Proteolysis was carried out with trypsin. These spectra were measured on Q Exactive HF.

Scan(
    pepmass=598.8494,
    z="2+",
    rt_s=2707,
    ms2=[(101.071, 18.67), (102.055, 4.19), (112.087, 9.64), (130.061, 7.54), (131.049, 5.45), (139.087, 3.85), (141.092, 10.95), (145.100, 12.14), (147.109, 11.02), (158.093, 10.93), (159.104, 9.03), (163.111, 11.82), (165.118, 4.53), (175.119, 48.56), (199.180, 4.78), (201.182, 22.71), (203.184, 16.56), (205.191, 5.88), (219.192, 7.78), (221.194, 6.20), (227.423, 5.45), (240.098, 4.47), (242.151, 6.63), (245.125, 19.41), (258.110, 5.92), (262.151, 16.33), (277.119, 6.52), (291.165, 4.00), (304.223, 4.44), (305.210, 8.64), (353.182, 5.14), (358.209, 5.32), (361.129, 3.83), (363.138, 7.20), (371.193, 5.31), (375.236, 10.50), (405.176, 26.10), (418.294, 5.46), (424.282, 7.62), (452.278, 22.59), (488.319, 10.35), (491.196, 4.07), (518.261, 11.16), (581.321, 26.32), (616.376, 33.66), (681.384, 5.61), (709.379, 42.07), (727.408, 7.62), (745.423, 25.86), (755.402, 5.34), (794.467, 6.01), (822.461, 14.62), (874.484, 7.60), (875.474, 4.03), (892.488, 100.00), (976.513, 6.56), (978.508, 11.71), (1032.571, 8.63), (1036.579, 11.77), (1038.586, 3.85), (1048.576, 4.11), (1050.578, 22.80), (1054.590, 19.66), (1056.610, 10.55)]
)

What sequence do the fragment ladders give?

The neutral mass calculated from the precursor m/z 598.8494 and charge 2+ is 1195.684 Da.

Series: y; read from: C-terminus; start: water plus a proton (19.018):
y1 175.119: +156.101 = R
y2 262.151: +87.032 = S
y3 375.236: +113.085 = L/I
y4 488.319: +113.083 = L/I
y5 616.376: +128.057 = Q
y6 745.423: +129.047 = E
Going from the last y ion to the whole peptide (MH+): 451.27 = F with the terminal +304.21

b series (read from the N-terminus; start 1.007, a proton):
b1 452.278: +451.271 = F with the terminal +304.21
b2 581.321: +129.043 = E
b3 709.379: +128.058 = Q
b4 822.461: +113.082 = L/I
MH+ - H2O - last b ion: 356.22 = a gap (residues unknown)

Answer: the peptide is (+304.21)-FEQLISR, with calculated mass 1195.687 Da. These steps cannot tell L from I.

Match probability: 99%
Matched peaks:
ion	m/z
immonium Q	101.071
immonium E	102.055
immonium R-NH3	112.087
y1-NH3	158.093
y1	175.119
y2-NH3	245.125
y2	262.151
intact tag	305.210
internal EQL-H2O	353.182
y3-NH3	358.209
internal EQL	371.193
y3	375.236
a1	424.282
b1	452.278
y4	488.319
b2	581.321
y5	616.376
a3	681.384
b3	709.379
y6-H2O	727.408
y6	745.423
a4	794.467
b4	822.461